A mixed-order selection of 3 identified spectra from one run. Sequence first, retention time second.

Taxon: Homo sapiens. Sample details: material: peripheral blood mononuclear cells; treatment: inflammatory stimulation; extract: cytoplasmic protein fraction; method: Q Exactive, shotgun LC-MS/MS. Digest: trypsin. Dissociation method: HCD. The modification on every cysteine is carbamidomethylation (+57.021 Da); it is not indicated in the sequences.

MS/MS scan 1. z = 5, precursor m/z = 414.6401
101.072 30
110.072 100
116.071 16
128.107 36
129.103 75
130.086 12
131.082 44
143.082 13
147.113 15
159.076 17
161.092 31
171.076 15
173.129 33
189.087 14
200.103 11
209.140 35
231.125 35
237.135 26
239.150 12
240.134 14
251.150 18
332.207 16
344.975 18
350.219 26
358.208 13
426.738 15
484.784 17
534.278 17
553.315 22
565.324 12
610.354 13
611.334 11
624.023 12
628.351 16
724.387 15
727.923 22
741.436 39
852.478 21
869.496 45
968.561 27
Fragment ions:
| m/z | ion |
|---|---|
| 110.07 | imm H |
| 129.10 | y1-H2O |
| 869.50 | y7 |
| 131.08 | y2²⁺ |
| 741.44 | y6 |
| 209.14 | internal HV-CO |
| 173.13 | a2 |
| 161.09 | internal TS-CO |
| 101.07 | imm Q |
| 968.56 | y8 |
| 237.14 | internal HV |
| 350.22 | internal HVL |
| 553.32 | y9²⁺ |
| 727.92 | y12²⁺ |
| 251.15 | internal LH |
| 159.08 | internal SA |
| 484.78 | y8²⁺ |
| 628.35 | y5 |
| 171.08 | internal TS-H2O |
| 426.74 | y7-NH3²⁺ |
| 147.11 | y1 |
| 189.09 | internal TS |
| 358.21 | y3 |
| 130.09 | y1-NH3 |
| 200.10 | internal AQ |
Candidates:
* VTSAQKHVLHVQLNRPNK, probability 99%
RT (min): 16.8

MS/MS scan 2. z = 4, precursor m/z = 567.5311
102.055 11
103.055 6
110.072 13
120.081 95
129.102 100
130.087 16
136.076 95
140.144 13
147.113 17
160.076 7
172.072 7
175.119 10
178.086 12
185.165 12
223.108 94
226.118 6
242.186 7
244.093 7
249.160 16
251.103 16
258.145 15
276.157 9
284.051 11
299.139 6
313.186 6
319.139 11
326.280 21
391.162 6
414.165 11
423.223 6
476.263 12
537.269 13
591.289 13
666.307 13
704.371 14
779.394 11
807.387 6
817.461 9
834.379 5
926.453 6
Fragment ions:
| m/z | ion |
|---|---|
| 129.10 | y1-H2O |
| 120.08 | imm F |
| 136.08 | imm Y |
| 223.11 | a2 |
| 147.11 | y1 |
| 251.10 | b2 |
| 130.09 | y1-NH3 |
| 258.15 | y2-H2O |
| 537.27 | y4 |
| 666.31 | y5 |
| 414.17 | b3 |
| 102.06 | imm E |
| 779.39 | y6 |
| 276.16 | y2 |
| 242.19 | internal LK |
| 244.09 | internal NE |
| 423.22 | y3 |
| 926.45 | y7 |
| 391.16 | internal NEF |
| 313.19 | internal KPS |
Candidates:
* SYYLKPSKMNEFLENFEK, probability 99%
RT (min): 169.8

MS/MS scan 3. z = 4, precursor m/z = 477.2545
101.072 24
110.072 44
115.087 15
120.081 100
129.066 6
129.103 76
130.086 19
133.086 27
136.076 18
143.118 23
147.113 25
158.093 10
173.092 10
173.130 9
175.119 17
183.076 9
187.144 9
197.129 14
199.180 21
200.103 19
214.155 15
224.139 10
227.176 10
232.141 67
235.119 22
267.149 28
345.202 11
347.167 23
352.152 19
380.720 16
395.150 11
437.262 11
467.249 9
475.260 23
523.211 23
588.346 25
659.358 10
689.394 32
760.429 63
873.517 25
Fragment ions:
| m/z | ion |
|---|---|
| 232.14 | y2 |
| 760.43 | y7 |
| 110.07 | imm H |
| 689.39 | y6 |
| 588.35 | y5 |
| 873.52 | y8 |
| 101.07 | a2 |
| 347.17 | y3 |
| 475.26 | y4 |
| 523.21 | b5 |
| 235.12 | internal PH |
| 199.18 | internal LI-CO |
| 200.10 | internal AQ |
| 352.15 | b7-H2O²⁺ |
| 175.12 | y1 |
| 380.72 | y7²⁺ |
| 395.15 | internal PHC |
| 437.26 | y8²⁺ |
| 345.20 | y6²⁺ |
| 158.09 | y1-NH3 |
| 173.09 | internal TA |
| 227.18 | internal LI |
| 129.07 | b2 |
Candidates:
* AGPHCPTAQLIATLKN(+0.98)GR, probability 99%
RT (min): 109.3